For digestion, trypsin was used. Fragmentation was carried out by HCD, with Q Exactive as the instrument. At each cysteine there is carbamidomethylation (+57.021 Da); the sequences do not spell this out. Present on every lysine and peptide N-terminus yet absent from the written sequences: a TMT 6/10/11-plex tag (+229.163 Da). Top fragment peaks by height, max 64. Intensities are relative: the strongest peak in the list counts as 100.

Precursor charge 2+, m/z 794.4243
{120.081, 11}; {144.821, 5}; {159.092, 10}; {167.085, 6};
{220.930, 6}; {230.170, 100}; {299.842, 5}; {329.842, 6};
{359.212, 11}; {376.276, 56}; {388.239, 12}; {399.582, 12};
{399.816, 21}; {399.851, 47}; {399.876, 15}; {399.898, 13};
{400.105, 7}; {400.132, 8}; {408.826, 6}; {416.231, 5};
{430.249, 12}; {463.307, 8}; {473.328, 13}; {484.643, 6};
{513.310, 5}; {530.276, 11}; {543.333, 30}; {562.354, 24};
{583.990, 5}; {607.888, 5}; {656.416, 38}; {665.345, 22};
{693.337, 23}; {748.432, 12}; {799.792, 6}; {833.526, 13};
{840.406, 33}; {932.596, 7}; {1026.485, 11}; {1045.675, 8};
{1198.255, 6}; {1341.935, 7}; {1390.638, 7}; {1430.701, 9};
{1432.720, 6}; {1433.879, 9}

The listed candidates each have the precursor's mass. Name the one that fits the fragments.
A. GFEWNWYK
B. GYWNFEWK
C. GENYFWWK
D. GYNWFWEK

(C)
Tally of matched b and y ions: 1 for A, 3 for B, 8 for C and 1 for D.

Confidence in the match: 0.98
Peaks accounted for:
120.081  F immonium
159.092  W immonium
230.170  whole tag
376.276  y1
388.239  a2
416.231  b2
530.276  b3
562.354  y2
665.345  a4
693.337  b4
748.432  y3
840.406  b5
1026.485  b6